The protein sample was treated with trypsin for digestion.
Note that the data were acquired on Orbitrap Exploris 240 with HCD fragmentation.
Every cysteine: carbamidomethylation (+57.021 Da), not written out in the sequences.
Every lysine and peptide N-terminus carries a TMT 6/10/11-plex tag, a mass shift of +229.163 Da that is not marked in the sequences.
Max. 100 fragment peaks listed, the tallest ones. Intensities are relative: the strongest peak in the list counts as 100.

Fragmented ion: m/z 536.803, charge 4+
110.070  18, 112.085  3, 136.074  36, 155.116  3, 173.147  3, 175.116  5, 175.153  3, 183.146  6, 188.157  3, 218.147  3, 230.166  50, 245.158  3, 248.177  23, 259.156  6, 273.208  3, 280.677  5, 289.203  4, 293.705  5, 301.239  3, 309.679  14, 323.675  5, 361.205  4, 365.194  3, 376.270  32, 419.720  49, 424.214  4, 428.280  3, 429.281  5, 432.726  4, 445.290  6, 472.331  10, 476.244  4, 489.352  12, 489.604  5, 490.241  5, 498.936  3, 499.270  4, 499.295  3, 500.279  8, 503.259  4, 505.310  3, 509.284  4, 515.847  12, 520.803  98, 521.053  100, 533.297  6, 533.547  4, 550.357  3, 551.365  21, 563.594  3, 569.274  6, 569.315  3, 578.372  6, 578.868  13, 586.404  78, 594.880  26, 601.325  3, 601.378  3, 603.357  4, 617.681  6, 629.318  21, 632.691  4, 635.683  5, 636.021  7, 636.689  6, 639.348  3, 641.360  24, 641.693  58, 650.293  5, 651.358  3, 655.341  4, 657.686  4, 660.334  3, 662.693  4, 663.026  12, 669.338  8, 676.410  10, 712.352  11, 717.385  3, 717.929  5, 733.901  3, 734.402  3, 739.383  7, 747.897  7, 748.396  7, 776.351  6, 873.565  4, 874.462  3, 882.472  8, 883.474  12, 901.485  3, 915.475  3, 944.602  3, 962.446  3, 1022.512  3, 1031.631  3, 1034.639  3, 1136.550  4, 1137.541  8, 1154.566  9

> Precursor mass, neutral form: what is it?
2143.183 Da [(m/z − 1.00728) × 4].

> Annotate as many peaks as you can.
{"376.270": "y1", "489.352": "y2", "586.404": "y3", "293.705": "y3 2+", "472.331": "y4 2+", "515.847": "y5 2+", "551.365": "y6 2+", "594.880": "y7 2+", "676.410": "y8 2+", "361.205": "b1", "259.156": "b2 2+", "323.675": "b3 2+", "499.295": "b2-H2O", "500.279": "b2-NH3", "629.318": "b3-NH3", "776.351": "b4-NH3", "1137.541": "b8-CH4SO", "520.803": "precursor-CH4SO 4+", "603.357": "internal SASK", "112.085": "R-NH3 immonium", "136.074": "Y immonium", "230.166": "whole tag", "521.053": "precursor-CH4SO 4+ isotope"}

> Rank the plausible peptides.
MREM(+15.99)YSASKPLK (prob. 99%)

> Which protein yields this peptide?
Adenosylhomocysteinase (Ahcy, P50247), residues 35 to 46 (not unique: other genes encoding it, 2).

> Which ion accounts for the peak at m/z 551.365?
m/z 551.365 is y6 2+: the last 6 residues (ASKPLK), charge 2+.

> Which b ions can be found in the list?
b1, b2 and b3.

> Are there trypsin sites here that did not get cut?
The count is 1, after R2.